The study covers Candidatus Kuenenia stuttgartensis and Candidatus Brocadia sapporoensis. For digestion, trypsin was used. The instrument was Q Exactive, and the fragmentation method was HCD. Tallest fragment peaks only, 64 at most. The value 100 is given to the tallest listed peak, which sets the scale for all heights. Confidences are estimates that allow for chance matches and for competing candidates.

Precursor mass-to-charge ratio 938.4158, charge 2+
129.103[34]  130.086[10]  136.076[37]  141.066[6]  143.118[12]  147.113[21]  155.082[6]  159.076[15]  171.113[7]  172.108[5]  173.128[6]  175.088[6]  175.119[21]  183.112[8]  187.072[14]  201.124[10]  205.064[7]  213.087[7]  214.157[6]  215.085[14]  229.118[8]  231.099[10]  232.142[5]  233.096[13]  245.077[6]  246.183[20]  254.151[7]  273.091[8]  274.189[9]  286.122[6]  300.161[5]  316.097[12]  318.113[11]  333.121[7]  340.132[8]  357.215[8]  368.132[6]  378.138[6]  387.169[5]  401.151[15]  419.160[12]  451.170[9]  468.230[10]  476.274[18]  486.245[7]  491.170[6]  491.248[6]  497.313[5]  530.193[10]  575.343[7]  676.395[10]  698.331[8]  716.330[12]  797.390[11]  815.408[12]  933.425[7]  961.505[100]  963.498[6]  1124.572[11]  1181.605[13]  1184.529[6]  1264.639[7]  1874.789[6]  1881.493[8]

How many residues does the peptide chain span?
It has 17 residues.

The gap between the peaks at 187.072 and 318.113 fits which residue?
The spacing of 131.041 matches methionine (M), whose residue mass is 131.040.

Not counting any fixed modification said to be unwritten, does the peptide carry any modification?
Yes, this peptide has oxidation on M6.

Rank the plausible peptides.
DAMTEM(+15.99)GYPGMTVTEVK
Confidence: 0.99
Not ruled out: none close

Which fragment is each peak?
- 147.113: y1+
- 246.183: y2+
- 476.274: y4+
- 575.343: y5+
- 676.395: y6+
- 961.505: y9+
- 1124.572: y10+
- 187.072: b2+
- 318.113: b3+
- 419.160: b4+
- 129.103: y1-H2O+
- 130.086: y1-NH3+
- 357.215: y3-H2O+
- 1264.639: y12-CH4SO+
- 401.151: b4-H2O+
- 530.193: b5-H2O+
- 159.076: a2+
- 155.082: internal-PG
- 173.128: internal-TV-CO
- 183.112: internal-TV-H2O
- 201.124: internal-TV
- 205.064: internal-M(+15.99)G
- 213.087: internal-TE-H2O
- 215.085: internal-MT-H2O
- 229.118: internal-EV
- 231.099: internal-TE
- 233.096: internal-MT
- 286.122: internal-PGM
- 368.132: internal-M(+15.99)GY
- 378.138: internal-TEM(+15.99)
- 387.169: internal-PGMT
- 136.076: imm Y